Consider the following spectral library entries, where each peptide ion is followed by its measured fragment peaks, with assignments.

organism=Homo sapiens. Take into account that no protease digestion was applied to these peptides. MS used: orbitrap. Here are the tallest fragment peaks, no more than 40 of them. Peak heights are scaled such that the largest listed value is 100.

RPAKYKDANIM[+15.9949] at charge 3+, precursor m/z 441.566
102.054 [7.8] "y1-CH4SO"
110.071 [9.2]
129.102 [48.4]
136.075 [37.3] "imm Y"
149.026 [11.2]
157.107 [11.1]
165.102 [6.6]
166.053 [82.2] "y1"
199.107 [20.2]
215.139 [8.9] "y2-CH4SO"
227.103 [17.2]
254.159 [9.6] "b2"
279.137 [7.6] "y2"
405.688 [19.8]
406.202 [7.9]
423.788 [7.3]
427.736 [15.8]
453.292 [14.8] "b4"
478.747 [10.0]
500.273 [9.8]
515.249 [12.0] "y5-CH4SO"
523.280 [6.8]
570.810 [9.6] "b10-NH3 2+"
616.358 [9.2] "b5"
638.351 [19.9]
656.360 [10.1]
767.389 [11.6]
785.401 [13.4]
864.448 [80.6]
881.581 [74.3]
882.454 [76.8]
930.519 [10.0] "b8"
1027.532 [45.8] "b9-NH3"
1044.558 [91.9] "b9"
1112.611 [31.3]
1129.647 [54.2] "a10"
1157.640 [50.8] "b10"
1241.662 [43.8]
1258.684 [100.0]
1322.692 [37.2] "precursor"
P(correct): 99%

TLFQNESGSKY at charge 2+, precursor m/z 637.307
88.022 [4.1]
101.071 [6.0] "imm Q"
110.072 [3.8]
120.081 [31.7] "imm F"
129.102 [34.0]
134.027 [5.8]
136.076 [10.4] "imm Y"
142.122 [1.7]
165.102 [6.5]
182.081 [7.1] "y1"
185.165 [2.6]
187.144 [100.0] "a2"
215.139 [35.8] "b2"
216.137 [1.8] "SK internal"
219.589 [1.7]
244.094 [2.6] "NE internal"
259.108 [2.4]
262.120 [2.4]
276.135 [10.9] "FQ internal"
285.228 [3.3]
310.176 [6.4] "y2"
362.211 [1.8] "b3"
454.230 [4.9] "y4"
538.348 [4.7]
541.263 [13.2] "y5"
620.391 [2.9]
652.296 [1.9] "y6-H2O"
670.306 [4.3] "y6"
766.324 [1.9]
784.347 [30.6] "y7"
801.413 [5.7]
894.401 [4.9] "y8-H2O"
895.378 [13.1] "y8-NH3"
896.394 [4.2]
912.410 [13.0] "y8"
964.468 [1.8]
1024.448 [1.9]
1042.465 [2.8]
1059.473 [55.6] "y9"
1139.562 [2.2]
P(correct): 99%

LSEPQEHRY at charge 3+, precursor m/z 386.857
84.044 [2.7] "imm E-H2O"
84.082 [4.0]
86.097 [56.2] "imm L/I"
102.055 [2.6] "imm E"
102.092 [2.3]
110.071 [2.5] "imm H"
115.087 [2.8]
126.055 [2.3]
132.102 [5.0]
136.076 [7.7] "imm Y"
154.050 [3.5]
171.076 [3.3]
173.128 [4.8] "a2"
181.097 [2.5]
189.087 [13.4] "SE-CO internal"
198.123 [2.2] "PQ-CO internal"
201.123 [2.4] "b2"
217.082 [6.5] "SE internal"
226.119 [6.9] "PQ internal"
337.151 [2.3] "EPQ-H2O internal"
338.182 [4.3] "y2"
355.161 [2.4] "EPQ internal"
389.846 [2.2]
475.240 [13.2] "y3"
541.322 [2.8]
569.318 [5.0]
604.284 [16.5] "y4"
612.354 [3.7]
640.351 [4.3]
648.318 [2.7] "PQEHR internal"
666.330 [9.3]
715.317 [8.4] "y5-NH3"
732.341 [14.0] "y5"
794.358 [11.9]
811.366 [2.8]
829.394 [100.0] "y6"
940.429 [13.7] "y7-H2O"
1030.545 [3.6]
1045.459 [2.6] "y8"
1158.542 [11.3]
P(correct): 99%

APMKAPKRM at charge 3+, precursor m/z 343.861
72.081 [2.3]
84.045 [1.9]
84.081 [9.1] "imm K-NH3"
86.097 [6.1]
90.948 [1.6]
102.092 [5.7]
104.053 [6.9] "imm M"
123.117 [1.6]
126.078 [2.0]
129.102 [19.7]
141.102 [4.7] "a2"
147.113 [1.1]
153.102 [6.8]
169.097 [2.0] "b2"
201.106 [9.5] "PM-CO internal"
204.044 [7.0]
218.286 [1.7]
228.133 [1.1]
229.100 [2.0] "PM internal"
231.098 [8.8]
248.069 [1.8]
249.895 [1.3]
260.143 [3.3] "MK internal"
266.157 [2.7] "y4 2+"
267.899 [3.5]
276.502 [6.0]
325.866 [2.8]
326.048 [4.4]
331.181 [3.6] "MKA internal"
357.203 [2.6]
428.231 [2.7] "b4"
434.253 [1.4] "y3"
498.228 [1.5]
531.307 [22.2] "y4"
599.397 [1.1]
602.344 [24.7] "y5"
730.437 [35.4] "y6"
827.490 [7.7]
861.469 [38.9]
958.531 [100.0] "y8"
P(correct): 99%

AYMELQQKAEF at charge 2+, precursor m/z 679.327
101.070 [6.1] "imm Q"
102.056 [10.9] "imm E"
104.053 [15.4] "imm M"
110.071 [13.2]
120.081 [100.0] "imm F"
129.102 [28.7]
136.075 [81.4] "imm Y"
162.091 [7.4]
166.086 [25.9] "y1"
173.092 [6.1]
182.081 [12.7]
201.123 [6.4]
207.113 [80.1] "a2"
233.095 [7.7] "ME-CO internal"
235.107 [55.8] "b2"
239.150 [8.6]
240.135 [7.6]
242.149 [7.3] "LQ internal"
249.160 [9.3]
257.161 [7.5] "QK internal"
261.090 [20.4] "ME internal"
277.118 [21.6] "y2-H2O"
332.124 [14.3]
350.133 [19.0]
353.182 [6.9]
366.148 [7.9] "b3"
374.175 [8.1] "MEL internal"
466.176 [14.1]
494.263 [15.6] "y4"
495.188 [9.8] "b4"
622.317 [12.4] "y5"
698.383 [17.5]
715.338 [8.3]
733.354 [10.5] "y6-NH3"
863.460 [11.1] "y7"
894.390 [6.2]
958.465 [9.9]
992.507 [10.9] "y8"
1063.519 [12.7] "b9"
1123.550 [11.2] "y9"
P(correct): 99%

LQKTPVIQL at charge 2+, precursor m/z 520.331
72.080 [56.3] "imm V"
84.045 [19.3] "imm Q-NH3"
84.081 [10.2] "imm K-NH3"
86.097 [100.0] "imm L/I"
89.060 [16.0]
101.071 [11.1] "imm Q"
120.081 [25.6]
129.102 [9.7]
131.118 [8.5]
132.102 [12.9] "y1"
133.086 [18.2]
136.076 [50.8]
165.054 [34.7]
167.055 [12.6]
171.149 [6.1]
182.081 [59.8]
197.128 [9.0]
201.123 [6.7]
242.150 [31.2] "b2"
243.132 [14.8] "y2-NH3"
260.160 [7.2] "y2"
283.103 [10.6]
300.062 [28.5]
353.216 [8.0] "b3-NH3"
364.150 [13.3]
382.172 [6.5]
396.188 [9.4]
416.036 [8.8]
449.239 [6.8]
471.291 [5.9] "b4"
511.213 [6.2]
597.115 [35.2]
639.424 [9.0]
648.298 [16.3]
667.415 [18.6] "b6"
690.945 [7.7]
719.049 [6.3]
737.297 [10.8]
759.322 [5.9]
780.495 [7.2] "b7"
P(correct): 99%